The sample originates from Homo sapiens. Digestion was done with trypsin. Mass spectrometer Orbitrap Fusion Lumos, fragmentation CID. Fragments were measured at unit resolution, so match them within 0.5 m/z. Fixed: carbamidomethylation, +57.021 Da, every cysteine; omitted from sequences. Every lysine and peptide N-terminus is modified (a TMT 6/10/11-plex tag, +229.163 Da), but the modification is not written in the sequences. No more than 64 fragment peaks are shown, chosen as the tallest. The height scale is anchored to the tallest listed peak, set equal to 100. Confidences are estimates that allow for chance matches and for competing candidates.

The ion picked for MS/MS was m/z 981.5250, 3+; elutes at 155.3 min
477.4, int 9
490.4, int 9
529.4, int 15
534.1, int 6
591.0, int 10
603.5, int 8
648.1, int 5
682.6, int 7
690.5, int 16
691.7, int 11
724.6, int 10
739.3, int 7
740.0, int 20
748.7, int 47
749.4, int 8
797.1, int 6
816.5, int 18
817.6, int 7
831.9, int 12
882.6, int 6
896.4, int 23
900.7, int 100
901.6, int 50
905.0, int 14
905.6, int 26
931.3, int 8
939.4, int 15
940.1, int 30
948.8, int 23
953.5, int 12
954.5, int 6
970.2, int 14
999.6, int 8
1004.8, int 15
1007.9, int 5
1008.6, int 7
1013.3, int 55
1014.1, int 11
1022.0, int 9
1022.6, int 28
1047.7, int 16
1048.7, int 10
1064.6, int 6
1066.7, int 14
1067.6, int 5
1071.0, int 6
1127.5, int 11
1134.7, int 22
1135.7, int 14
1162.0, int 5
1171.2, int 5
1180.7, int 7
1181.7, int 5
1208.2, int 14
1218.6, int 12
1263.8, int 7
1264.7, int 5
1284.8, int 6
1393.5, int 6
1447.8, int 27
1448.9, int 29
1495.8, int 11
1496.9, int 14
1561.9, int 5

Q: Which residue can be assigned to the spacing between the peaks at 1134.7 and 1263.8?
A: The gap is 129.1, which matches glutamate (E), residue mass 129.0.

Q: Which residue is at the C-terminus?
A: It is lysine (K).

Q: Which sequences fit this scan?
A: LADSSLHLNGGSNPSESFPLSLNK, 99%

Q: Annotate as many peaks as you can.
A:
mz,ion
477.4,b_7++
490.4,y_2+
529.4,b_3+
534.1,b_8++
591.0,b_9++
603.5,y_3+
648.1,b_11++
682.6,b_12-H2O++
690.5,y_4+
724.6,y_11++
748.7,b_13++
797.1,b_14++
816.5,b_6+
817.6,b_6+ isotope
900.7,y_6+
901.6,y_6+ isotope
905.0,b_16++
939.4,y_16++ or b_17-H2O++
948.8,b_17++
953.5,b_7+
954.5,b_7+ isotope
1013.3,b_18-H2O++
1022.0,b_18++
1047.7,y_7+
1066.7,b_8+
1067.6,b_8+ isotope
1127.5,b_20++
1134.7,y_8+
1135.7,y_8+ isotope
1180.7,b_9+
1181.7,b_9+ isotope
1263.8,y_9+
1264.7,y_9+ isotope
1447.8,y_11+
1448.9,y_11+ isotope
1495.8,b_13+
1561.9,y_12+

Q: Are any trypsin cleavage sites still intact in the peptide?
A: None.

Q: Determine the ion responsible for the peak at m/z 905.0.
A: That's b_16++ at m/z 905.0, in other words the first 16 residues (LADSSLHLNGGSNPSE), charge 2+.

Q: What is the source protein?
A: Mastermind-like protein 1 (MAML1, Q92585), residues 191 to 214.

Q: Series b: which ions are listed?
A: b3, b6, b7, b8, b9, b11, b13, b14, b16, b17, b18 and b20.